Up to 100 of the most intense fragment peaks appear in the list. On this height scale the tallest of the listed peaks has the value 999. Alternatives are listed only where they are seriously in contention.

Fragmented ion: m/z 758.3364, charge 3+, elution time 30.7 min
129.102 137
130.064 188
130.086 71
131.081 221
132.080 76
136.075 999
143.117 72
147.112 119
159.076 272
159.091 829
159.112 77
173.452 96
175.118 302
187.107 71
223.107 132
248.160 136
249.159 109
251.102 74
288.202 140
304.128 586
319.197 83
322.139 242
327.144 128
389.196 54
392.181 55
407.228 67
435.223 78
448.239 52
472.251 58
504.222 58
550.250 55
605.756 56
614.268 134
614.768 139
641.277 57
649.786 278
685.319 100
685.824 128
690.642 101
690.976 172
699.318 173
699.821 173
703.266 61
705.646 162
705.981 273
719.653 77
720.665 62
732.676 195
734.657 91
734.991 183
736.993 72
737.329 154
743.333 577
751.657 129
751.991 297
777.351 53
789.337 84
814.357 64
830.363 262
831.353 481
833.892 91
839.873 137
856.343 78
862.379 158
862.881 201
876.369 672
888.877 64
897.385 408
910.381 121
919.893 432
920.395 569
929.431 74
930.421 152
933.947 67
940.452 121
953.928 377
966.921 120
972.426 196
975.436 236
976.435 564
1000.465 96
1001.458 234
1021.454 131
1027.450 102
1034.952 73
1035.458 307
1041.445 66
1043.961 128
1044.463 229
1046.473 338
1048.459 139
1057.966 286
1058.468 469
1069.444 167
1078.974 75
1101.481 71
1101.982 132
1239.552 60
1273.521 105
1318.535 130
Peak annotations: {"129.102": "y1-18", "130.086": "y1-17", "131.081": "y3^2", "136.075": "imm(Y)", "147.112": "y1", "159.112": "a2", "187.107": "b2", "392.181": "b8-18^2", "435.223": "y5", "550.250": "y6", "862.379": "b16^2", "862.881": "b16^2 13C", "919.893": "b17^2", "920.395": "b17^2 13C", "1000.465": "b10", "1034.952": "y20-18^2", "1041.445": "y10", "1273.521": "y12"}
Sequence: VSNDDAAKAQMTVN[+0.9840]NYDSSGGK - very low; alternatively VSNDDAAKAQMTVNN[+0.9840]YDSSGGK - very low
Neutral mass: 2271.987 Da

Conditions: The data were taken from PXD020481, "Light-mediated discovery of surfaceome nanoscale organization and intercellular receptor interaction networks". Conditions of this sample: organism: Homo sapiens; material: purified holo-transferrin coupled to thiorhodamine singlet oxygen generator; biocytin-hydrazide: none; method: nanoLC reversed phase C18, Orbitrap Fusion Lumos, data-dependent acquisition. Proteins were cut into peptides with trypsin. Fragmented using HCD.